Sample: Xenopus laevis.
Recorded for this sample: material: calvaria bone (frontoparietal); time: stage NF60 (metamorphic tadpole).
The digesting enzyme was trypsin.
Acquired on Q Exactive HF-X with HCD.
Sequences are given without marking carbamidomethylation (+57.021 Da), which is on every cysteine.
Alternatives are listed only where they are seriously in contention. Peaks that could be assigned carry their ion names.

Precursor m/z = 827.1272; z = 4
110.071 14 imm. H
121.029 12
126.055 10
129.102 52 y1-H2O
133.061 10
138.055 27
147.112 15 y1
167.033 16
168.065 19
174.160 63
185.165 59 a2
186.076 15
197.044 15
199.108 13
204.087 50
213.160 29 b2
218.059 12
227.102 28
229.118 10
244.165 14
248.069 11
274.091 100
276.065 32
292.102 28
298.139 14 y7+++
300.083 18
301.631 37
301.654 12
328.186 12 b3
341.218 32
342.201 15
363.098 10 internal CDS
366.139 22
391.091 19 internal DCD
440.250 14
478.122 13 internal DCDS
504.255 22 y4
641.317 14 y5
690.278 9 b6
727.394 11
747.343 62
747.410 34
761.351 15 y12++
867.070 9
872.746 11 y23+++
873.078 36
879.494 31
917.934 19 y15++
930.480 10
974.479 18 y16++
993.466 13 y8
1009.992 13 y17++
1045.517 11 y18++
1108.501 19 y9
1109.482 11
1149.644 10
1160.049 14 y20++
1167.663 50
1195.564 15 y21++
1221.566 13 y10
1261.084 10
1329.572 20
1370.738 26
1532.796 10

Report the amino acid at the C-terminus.
Lysine, i.e. K.

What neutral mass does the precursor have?
Neutral mass: 3304.480 Da; formula: (m/z − 1.00728) × 4.

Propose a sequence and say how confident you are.
IVDCDSPEANDAALEALHYIN[Deamidated]TNHHHGYK [probable]

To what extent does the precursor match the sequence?
The m/z calculates to 827.1284, so the error is -1.4 ppm.